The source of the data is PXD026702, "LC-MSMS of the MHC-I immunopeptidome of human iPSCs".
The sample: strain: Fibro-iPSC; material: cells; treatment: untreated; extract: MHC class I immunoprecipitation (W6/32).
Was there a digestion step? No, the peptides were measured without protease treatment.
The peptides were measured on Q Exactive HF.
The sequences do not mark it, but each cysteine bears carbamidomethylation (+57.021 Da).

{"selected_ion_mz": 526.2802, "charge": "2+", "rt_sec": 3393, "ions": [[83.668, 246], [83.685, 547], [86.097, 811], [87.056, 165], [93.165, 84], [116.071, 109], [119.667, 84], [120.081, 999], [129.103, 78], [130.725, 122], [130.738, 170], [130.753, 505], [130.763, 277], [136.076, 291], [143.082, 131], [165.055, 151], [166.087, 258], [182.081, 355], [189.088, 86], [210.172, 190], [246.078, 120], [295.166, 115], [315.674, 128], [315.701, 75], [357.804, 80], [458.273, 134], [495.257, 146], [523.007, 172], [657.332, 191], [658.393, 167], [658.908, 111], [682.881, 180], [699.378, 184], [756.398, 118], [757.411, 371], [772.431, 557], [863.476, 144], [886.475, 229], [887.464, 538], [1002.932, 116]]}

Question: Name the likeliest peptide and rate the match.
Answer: STLRSLNNF (0.99)

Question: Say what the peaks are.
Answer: 120.081 [immonium F]; 86.097 [immonium L/I]; 772.431 [b7]; 166.087 [y1]; 886.475 [b8]; 658.393 [b6]; 87.056 [immonium N]; 863.476 [y7]; 458.273 [b4]; 189.088 [b2]

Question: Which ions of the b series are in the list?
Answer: b2, b4, b6, b7 and b8.